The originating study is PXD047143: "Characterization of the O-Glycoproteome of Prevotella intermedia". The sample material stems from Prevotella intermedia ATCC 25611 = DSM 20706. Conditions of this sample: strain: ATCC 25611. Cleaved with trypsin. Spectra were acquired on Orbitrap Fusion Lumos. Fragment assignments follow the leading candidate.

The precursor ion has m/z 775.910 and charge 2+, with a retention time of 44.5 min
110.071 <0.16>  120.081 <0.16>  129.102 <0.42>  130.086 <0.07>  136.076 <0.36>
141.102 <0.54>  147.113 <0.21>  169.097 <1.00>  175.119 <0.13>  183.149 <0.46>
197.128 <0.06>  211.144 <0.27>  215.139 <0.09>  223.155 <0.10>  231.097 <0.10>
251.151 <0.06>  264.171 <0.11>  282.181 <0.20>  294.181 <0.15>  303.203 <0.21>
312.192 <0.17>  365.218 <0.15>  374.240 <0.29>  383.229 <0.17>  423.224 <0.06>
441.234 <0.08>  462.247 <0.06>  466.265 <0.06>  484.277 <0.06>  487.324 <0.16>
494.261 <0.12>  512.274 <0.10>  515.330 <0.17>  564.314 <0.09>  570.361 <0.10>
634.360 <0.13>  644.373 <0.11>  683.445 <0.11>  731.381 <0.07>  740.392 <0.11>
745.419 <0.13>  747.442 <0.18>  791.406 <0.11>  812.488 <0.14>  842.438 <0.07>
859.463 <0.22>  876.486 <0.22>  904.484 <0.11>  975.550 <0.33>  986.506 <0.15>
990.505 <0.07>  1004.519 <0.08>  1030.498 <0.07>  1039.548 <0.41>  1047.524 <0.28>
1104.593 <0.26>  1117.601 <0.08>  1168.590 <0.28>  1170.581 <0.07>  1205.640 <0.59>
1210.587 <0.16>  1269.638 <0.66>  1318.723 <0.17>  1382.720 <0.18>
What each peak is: 129.10 [y1-H2O], 130.09 [y1-NH3], 136.08 [immonium Y], 141.10 [a2], 147.11 [y1], 169.10 [b2], 183.15 [internal-PI-CO], 197.13 [internal-IT-H2O], 211.14 [internal-PI], 215.14 [internal-IT], 231.10 [internal-TE], 264.17 [b3-H2O], 282.18 [b3], 294.18 [internal-PIT-H2O], 303.20 [y3], 312.19 [internal-PIT], 365.22 [b4-H2O], 374.24 [y4], 383.23 [b4], 441.23 [internal-PITE], 484.28 [a5], 487.32 [y5], 494.26 [b5-H2O], 512.27 [b5], 570.36 [y6-CH4SO], 634.36 [y6], 683.45 [y7-CH4SO], 731.38 [y13-H2O 2+], 740.39 [y13 2+], 747.44 [y7], 812.49 [y8-CH4SO], 859.46 [y8-NH3], 876.49 [y8], 975.55 [y9-CH4SO], 1039.55 [y9], 1104.59 [y10-CH4SO], 1168.59 [y10], 1205.64 [y11-CH4SO], 1269.64 [y11], 1318.72 [y12-CH4SO], 1382.72 [y12]
Candidate sequences:
1) APITEYELM(ox)IAGVK	confident, 99%
PTMs: oxidation on M9; Calculated monoisotopic mass: 1549.8062 Da; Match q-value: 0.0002; Residues the ladder does not order: G12-V13